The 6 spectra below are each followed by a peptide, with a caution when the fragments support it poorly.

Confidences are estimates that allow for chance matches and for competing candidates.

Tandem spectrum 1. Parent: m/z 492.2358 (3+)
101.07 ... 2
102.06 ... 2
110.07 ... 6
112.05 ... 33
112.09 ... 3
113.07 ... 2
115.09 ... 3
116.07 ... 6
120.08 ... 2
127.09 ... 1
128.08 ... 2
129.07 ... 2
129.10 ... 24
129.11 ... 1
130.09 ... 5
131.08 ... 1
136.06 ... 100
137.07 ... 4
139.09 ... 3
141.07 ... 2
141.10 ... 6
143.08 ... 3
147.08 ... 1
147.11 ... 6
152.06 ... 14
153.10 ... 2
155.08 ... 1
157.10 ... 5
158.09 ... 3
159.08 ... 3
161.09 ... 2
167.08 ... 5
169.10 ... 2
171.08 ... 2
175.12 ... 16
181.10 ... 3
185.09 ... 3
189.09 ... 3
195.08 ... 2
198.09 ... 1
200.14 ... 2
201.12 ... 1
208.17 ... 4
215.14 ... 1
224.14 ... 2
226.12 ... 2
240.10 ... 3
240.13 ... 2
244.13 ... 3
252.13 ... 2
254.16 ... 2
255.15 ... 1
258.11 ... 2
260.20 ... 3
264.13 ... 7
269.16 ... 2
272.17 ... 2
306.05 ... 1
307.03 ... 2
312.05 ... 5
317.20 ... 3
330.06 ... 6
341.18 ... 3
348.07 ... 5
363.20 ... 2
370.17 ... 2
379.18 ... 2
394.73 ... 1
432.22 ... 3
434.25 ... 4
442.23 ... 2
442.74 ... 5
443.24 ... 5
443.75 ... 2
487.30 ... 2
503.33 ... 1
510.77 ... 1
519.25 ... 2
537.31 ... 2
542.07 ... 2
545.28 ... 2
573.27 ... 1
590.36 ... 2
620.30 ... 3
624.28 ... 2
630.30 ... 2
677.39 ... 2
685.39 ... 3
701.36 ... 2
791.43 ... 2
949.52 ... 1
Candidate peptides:
1) STS(+79.97)VAGTNSSSIKR | likely
2) S(+79.97)TSVAGTNSSSIKR | unlikely
3) ST(+79.97)SVAGTNSSSIKR | unlikely
The fragments leave the site open.
Interpreted peaks, assuming the first:
- y1, 175.12
- y1-NH3, 158.09
- b2, 189.09
- immonium R-NH3, 112.09
- a2, 161.09
- b3-H3PO4, 258.11
- y5, 590.36
- y6, 677.39
- b2-H2O, 171.08
- y3-NH3++, 200.14
- y7, 791.43
- y10++, 510.77
- immonium R, 129.11
- y4, 503.33

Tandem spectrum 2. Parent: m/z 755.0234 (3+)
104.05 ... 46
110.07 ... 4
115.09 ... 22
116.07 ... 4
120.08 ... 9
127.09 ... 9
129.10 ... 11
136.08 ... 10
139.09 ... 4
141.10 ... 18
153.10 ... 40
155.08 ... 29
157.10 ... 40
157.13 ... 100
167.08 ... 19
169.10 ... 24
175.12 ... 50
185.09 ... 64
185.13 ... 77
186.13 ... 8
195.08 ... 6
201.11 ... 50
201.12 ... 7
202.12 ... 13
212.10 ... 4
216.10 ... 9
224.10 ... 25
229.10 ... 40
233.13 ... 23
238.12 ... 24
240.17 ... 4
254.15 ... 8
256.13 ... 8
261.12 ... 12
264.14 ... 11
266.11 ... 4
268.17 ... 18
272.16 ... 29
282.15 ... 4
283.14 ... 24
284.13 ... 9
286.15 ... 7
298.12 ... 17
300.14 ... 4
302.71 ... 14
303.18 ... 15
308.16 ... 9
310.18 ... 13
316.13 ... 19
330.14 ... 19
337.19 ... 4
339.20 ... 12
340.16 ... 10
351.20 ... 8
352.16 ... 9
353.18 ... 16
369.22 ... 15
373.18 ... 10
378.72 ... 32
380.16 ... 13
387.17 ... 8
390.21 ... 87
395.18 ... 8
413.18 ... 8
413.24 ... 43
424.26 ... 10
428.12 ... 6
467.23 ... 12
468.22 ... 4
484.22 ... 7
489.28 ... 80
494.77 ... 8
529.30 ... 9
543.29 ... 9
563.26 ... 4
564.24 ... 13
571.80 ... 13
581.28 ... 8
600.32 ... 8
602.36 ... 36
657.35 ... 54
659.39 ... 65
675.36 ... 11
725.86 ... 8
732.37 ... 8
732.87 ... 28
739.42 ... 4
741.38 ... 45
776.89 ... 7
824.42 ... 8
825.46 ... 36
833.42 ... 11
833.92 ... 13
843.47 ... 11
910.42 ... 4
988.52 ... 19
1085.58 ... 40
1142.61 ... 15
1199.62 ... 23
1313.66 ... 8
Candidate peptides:
1) AISPMPSPANGGPYS(+79.97)PGLVSQR | confident
Interpreted peaks:
- a2, 157.13
- y3, 390.21
- y4, 489.28
- b2, 185.13
- y6, 659.39
- internal SP, 185.09
- internal PM-CO, 201.11
- y1, 175.12
- immonium M, 104.05
- y15-H3PO4++, 741.38
- y8-H3PO4++, 413.24
- internal PM, 229.10
- y10-H3PO4, 1085.58
- internal SP-CO, 157.10
- y5, 602.36
- y8-H3PO4, 825.46
- y7++, 378.72
- internal GP, 155.08
- b3, 272.16
- internal PA, 169.10
- internal PAN, 283.14
- internal SPA-H2O, 238.12
- y12-H3PO4, 1199.62
- internal PY-CO, 233.13
- internal SP-H2O, 167.08
- y9-H3PO4, 988.52
- internal SPM, 316.13
- internal PGL, 268.17
- internal PA-CO, 141.10
- internal SPM-H2O, 298.12
- internal PSPA, 353.18
- y2, 303.18
- b4, 369.22
- y11-H3PO4, 1142.61
- y17-H3PO4++ M+1, 833.92
- y11-H3PO4++, 571.80
- internal PY, 261.12
- y17-H3PO4++, 833.42
- internal PSP-H2O, 264.14
- immonium Y, 136.08
- y3-NH3, 373.18
- internal PANG, 340.16
- y10-H3PO4++, 543.29
- internal SQ, 216.10
- internal GP-CO, 127.09
- y12-H3PO4++, 600.32
- internal SPA, 256.13
- b3-H2O, 254.15
- internal SPMP, 413.18
- y9-H3PO4++, 494.77
- y13-H3PO4, 1313.66
- internal PMPSPA, 581.28
- b4-H2O, 351.20
- internal IS, 201.12
- y2-NH3, 286.15
- internal PYS(+79.97), 428.12
- internal GGP, 212.10
- internal PSP, 282.15

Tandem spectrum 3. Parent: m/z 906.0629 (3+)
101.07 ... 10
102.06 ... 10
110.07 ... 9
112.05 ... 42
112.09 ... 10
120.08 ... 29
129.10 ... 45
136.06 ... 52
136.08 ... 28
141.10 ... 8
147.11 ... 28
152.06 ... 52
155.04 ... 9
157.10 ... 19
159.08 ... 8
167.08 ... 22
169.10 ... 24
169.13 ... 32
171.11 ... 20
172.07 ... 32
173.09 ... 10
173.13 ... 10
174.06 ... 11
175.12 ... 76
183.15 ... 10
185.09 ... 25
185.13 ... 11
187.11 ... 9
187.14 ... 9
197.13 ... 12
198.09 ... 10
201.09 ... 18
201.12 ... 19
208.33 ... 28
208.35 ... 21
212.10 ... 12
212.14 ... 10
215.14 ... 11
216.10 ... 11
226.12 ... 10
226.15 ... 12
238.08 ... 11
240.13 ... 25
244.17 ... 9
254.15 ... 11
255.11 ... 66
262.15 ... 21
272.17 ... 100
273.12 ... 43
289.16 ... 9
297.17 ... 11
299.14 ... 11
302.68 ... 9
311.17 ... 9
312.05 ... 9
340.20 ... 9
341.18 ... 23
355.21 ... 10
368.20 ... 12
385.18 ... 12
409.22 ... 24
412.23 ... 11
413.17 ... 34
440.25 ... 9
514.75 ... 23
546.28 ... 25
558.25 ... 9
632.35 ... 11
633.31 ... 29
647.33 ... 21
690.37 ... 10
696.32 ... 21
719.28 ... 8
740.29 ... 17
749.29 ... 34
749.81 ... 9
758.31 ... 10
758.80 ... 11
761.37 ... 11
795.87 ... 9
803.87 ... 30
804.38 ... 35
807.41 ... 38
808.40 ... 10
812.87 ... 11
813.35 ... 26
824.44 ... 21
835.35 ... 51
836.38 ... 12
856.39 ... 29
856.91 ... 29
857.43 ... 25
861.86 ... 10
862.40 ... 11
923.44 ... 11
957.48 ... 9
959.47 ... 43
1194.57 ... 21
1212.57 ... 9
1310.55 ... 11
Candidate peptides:
1) GNTLAS(+79.97)IASVPSNNPSS(+79.97)PTQSHFSR | possible
2) GNTLASIAS(+79.97)VPSNNPSS(+79.97)PTQSHFSR | unlikely
The fragments leave the site open.
Interpreted peaks, assuming the first:
- y1, 175.12
- b3-H2O, 255.11
- y8, 959.47
- b3, 273.12
- b2, 172.07
- immonium F, 120.08
- y5, 633.31
- y4, 546.28
- y3, 409.22
- y9-H3PO4++, 514.75
- y2, 262.15
- b4-H2O, 368.20
- y11, 1310.55
- y6, 761.37
- internal PSN, 299.14
- y15-H3PO4++, 812.87
- immonium Q, 101.07
- y15++, 861.86
- immonium R-NH3, 112.09
- immonium H, 110.07
- b2-NH3, 155.04
- y11-H3PO4, 1212.57

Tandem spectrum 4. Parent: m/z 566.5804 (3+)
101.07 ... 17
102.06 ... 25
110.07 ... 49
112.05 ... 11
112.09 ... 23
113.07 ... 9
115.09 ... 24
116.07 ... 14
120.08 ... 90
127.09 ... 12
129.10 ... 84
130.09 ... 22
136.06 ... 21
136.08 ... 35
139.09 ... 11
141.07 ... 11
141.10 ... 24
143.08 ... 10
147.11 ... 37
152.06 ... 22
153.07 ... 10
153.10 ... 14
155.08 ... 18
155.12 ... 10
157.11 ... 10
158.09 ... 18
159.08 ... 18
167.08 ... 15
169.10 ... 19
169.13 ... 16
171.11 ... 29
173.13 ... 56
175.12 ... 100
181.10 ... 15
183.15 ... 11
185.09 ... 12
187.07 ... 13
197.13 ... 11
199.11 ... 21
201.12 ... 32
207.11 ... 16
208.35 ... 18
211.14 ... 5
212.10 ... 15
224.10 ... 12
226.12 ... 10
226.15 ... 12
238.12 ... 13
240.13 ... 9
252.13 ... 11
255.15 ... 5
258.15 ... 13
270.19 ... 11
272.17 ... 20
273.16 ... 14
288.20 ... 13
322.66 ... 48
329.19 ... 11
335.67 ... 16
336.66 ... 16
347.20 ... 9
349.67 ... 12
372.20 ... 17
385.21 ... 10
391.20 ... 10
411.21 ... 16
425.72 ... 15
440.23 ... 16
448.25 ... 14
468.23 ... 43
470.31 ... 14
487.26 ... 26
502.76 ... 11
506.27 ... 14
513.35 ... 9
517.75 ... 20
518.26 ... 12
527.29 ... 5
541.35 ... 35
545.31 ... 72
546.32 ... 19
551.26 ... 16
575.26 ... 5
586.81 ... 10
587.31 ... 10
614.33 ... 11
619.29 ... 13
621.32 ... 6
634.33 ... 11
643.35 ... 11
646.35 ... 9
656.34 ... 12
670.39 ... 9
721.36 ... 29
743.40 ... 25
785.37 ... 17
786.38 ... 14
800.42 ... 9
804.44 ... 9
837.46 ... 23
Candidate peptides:
1) YRETS(+79.97)PVSFGM(+15.99)TAR | likely
2) YRET(+79.97)SPVSFGM(+15.99)TAR | unlikely
The fragments leave the site open.
Interpreted peaks, assuming the first:
- y1, 175.12
- immonium F, 120.08
- immonium Y, 136.08
- y7-CH4SO, 721.36
- y5-CH4SO, 487.26
- immonium E, 102.06
- immonium R-NH3, 112.09
- y1-NH3, 158.09
- y7, 785.37
- y5, 551.26
- b5-H3PO4, 619.29
- y6++, 349.67
- y6-CH4SO, 634.33
- y3-H2O, 329.19
- y1-H2O, 157.11
- y3, 347.20

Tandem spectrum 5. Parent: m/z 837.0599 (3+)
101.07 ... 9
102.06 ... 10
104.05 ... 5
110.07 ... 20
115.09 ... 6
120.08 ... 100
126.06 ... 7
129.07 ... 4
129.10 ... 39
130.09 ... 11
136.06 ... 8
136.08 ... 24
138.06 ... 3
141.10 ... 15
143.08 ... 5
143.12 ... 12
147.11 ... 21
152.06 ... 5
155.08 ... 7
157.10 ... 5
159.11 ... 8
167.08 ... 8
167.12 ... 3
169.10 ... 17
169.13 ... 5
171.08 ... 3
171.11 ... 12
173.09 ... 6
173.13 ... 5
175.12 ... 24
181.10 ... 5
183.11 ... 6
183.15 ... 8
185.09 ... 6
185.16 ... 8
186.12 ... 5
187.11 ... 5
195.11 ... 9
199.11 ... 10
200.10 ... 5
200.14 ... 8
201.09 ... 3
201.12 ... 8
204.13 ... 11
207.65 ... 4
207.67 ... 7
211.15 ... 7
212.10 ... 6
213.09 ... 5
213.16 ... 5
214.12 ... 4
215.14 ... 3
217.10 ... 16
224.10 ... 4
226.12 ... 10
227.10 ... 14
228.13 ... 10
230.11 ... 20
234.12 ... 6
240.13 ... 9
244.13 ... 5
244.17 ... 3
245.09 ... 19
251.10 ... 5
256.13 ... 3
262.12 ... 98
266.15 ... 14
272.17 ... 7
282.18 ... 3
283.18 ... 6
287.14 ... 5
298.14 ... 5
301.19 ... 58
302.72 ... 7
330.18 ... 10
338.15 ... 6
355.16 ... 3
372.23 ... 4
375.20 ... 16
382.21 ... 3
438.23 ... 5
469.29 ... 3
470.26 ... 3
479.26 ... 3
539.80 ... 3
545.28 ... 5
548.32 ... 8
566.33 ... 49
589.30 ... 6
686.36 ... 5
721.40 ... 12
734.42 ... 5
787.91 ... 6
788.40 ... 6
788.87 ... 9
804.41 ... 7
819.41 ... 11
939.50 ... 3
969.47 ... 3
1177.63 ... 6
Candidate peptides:
1) FNIVDYSINPDRSSS(+79.97)PAPPAPGK | likely
2) FNIVDYSINPDRSS(+79.97)SPAPPAPGK | unlikely
3) FNIVDYSINPDRS(+79.97)SSPAPPAPGK | unlikely
The fragments leave the site open.
Interpreted peaks, assuming the first:
- immonium F, 120.08
- b2, 262.12
- y3, 301.19
- y6, 566.33
- y1-H2O, 129.10
- immonium Y, 136.08
- y1, 147.11
- b2-NH3, 245.09
- internal PA, 169.10
- b3, 375.20
- internal PA-CO, 141.10
- internal PAP, 266.15
- y1-NH3, 130.09
- y2, 204.13
- internal APG, 226.12
- internal NI, 228.13
- internal PP, 195.11
- internal IV-CO, 185.16
- internal SI, 201.12
- internal NI-CO, 200.14
- prec-H3PO4+++, 804.41
- internal PG, 155.08
- internal PD-CO, 185.09
- a2, 234.12
- y3-H2O, 283.18
- internal NP, 212.10
- internal SI-H2O, 183.11
- b5, 589.30
- internal PD, 213.09
- y2-NH3, 187.11
- y2-H2O, 186.12
- internal IV, 213.16
- y8, 734.42
- internal SI-CO, 173.13
- internal YS, 251.10
- y4, 372.23
- internal PP-CO, 167.12
- y19-H3PO4++, 969.47

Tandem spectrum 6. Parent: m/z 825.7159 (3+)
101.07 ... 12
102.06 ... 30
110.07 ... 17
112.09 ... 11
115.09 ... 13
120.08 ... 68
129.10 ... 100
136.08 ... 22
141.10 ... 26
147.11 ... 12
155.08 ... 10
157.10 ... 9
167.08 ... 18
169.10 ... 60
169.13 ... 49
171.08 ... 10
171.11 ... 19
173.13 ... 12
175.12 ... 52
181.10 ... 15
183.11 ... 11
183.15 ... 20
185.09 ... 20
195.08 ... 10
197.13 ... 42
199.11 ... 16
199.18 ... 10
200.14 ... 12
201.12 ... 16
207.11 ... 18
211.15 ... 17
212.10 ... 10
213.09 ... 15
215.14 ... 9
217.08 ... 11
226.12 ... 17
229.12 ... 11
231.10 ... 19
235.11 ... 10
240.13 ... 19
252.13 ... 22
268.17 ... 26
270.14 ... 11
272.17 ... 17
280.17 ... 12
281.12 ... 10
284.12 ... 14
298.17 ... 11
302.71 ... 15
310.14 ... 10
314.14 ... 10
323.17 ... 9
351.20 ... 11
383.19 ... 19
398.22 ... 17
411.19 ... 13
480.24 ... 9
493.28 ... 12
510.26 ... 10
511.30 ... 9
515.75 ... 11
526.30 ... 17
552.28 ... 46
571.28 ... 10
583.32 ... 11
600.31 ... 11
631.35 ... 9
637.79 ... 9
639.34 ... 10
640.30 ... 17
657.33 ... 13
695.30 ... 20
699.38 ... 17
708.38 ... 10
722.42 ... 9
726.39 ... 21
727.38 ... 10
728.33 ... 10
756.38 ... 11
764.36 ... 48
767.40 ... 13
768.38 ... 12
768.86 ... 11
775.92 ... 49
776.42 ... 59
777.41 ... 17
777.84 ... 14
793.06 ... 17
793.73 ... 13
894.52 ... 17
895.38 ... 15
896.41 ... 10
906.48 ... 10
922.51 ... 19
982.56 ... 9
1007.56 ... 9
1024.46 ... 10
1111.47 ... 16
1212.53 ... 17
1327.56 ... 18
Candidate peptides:
1) RASTIQS(+79.97)PVKDTSEMPDTFER | likely
2) RAS(+79.97)TIQSPVKDTSEMPDTFER | unlikely
3) RAST(+79.97)IQSPVKDTSEMPDTFER | unlikely
The fragments leave the site open.
Interpreted peaks, assuming the first:
- immonium F, 120.08
- y1, 175.12
- y6, 764.36
- y4, 552.28
- immonium E, 102.06
- b7-H3PO4, 726.39
- b9-H3PO4, 922.51
- y11, 1327.56
- b4-H2O, 398.22
- y3++, 226.12
- y10, 1212.53
- prec-H3PO4+++, 793.06
- y9, 1111.47
- immonium Q, 101.07
- b11-H3PO4++, 583.32
- immonium R-NH3, 112.09
- internal PDT, 314.14
- b16-NH3++, 896.41
- b5-H2O, 511.30

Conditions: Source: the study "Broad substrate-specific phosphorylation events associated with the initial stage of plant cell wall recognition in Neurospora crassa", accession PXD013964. This sample is of Neurospora crassa origin. Digested with trypsin. Spectra were acquired on Q Exactive.